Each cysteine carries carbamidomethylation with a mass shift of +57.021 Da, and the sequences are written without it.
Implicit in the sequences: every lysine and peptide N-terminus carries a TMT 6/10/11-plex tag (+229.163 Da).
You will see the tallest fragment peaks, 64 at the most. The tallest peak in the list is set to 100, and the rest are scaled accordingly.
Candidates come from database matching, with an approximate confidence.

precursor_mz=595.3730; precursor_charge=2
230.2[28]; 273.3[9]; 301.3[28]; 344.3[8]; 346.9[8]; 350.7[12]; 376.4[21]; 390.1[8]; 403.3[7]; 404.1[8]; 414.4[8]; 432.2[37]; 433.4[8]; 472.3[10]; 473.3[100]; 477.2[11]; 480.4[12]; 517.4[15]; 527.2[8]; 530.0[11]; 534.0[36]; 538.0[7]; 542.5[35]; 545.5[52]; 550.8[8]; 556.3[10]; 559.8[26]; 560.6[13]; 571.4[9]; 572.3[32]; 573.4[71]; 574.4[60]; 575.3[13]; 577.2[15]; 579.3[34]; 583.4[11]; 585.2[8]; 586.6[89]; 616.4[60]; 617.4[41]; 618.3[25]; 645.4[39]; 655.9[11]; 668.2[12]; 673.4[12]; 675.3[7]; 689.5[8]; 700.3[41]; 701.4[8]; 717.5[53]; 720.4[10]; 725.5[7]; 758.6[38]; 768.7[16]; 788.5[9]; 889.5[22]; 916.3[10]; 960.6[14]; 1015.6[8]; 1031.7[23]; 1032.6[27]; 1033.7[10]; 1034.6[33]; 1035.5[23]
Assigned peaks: 376.4 -> y1; 473.3 -> y2; 645.4 -> y4; 758.6 -> y5; 889.5 -> y6; 301.3 -> b1; 432.2 -> b2; 545.5 -> b3; 616.4 -> b4; 717.5 -> b5; 527.2 -> b3-H2O; 273.3 -> a1; 517.4 -> a3; 689.5 -> a5; 586.6 -> precursor-H2O^2; 433.4 -> b2+i
Likeliest peptide: AMLATPK, probability 99%
Mods: only the fixed ones | Monoisotopic mass: 1188.7306 Da | Error: +0.7 ppm | Share of listed intensity explained: 40% | Bonds covered: 6 of 6 | Source protein: Vacuolar protein sorting-associated protein vps13 (PAPYR_9287, A0ABQ8UCD0) | Residues: 932-938 | Protein's organism: Paratrimastix pyriformis | Neutral mass: 1188.731 Da

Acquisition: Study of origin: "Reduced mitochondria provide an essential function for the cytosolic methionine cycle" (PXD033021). Sampled organism(s): Paratrimastix pyriformis. The sample: material: cells; tmt channels: differential centrifugation subcellular fractions (LOPIT). The proteins had been digested by trypsin. Fragment spectra were generated by CID and measured on Orbitrap Fusion. Fragments were measured at unit resolution, so match them within 0.5 m/z.